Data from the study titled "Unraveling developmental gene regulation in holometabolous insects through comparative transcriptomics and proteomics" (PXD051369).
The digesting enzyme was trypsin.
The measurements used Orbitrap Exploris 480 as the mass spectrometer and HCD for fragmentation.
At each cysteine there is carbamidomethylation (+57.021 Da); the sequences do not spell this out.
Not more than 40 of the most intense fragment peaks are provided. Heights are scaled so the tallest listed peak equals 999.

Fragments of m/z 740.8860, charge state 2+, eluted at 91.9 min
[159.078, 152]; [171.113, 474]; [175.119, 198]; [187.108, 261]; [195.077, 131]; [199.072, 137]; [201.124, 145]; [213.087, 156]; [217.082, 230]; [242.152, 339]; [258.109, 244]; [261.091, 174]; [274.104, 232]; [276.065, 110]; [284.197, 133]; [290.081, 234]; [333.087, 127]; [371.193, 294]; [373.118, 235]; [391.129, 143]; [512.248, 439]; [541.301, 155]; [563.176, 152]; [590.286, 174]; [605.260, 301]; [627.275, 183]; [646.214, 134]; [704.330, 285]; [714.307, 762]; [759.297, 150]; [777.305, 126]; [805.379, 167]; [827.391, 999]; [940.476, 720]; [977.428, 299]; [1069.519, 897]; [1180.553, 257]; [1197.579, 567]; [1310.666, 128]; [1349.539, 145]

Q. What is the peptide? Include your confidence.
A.
  VAIQEILSDSSYR 0.99

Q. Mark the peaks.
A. b(2) (171.113) | y(1) (175.119) | internal LS (201.124) | internal IQ (242.152) | internal QE (258.109) | b(3) (284.197) | internal IQE (371.193) | y(4) (512.248) | b(5) (541.301) | y(10)-18^2 (590.286) | y(5) (627.275) | y(6) (714.307) | y(7) (827.391) | y(8) (940.476) | y(9) (1069.519) | y(10)-17 (1180.553) | y(10) (1197.579) | y(11) (1310.666)

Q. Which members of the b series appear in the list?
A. b2, b3 and b5.

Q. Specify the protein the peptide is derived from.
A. UDP-glucuronosyltransferase (100500754, A0A8R2C8H1), residues 427 to 439 (shared; other genes: 2).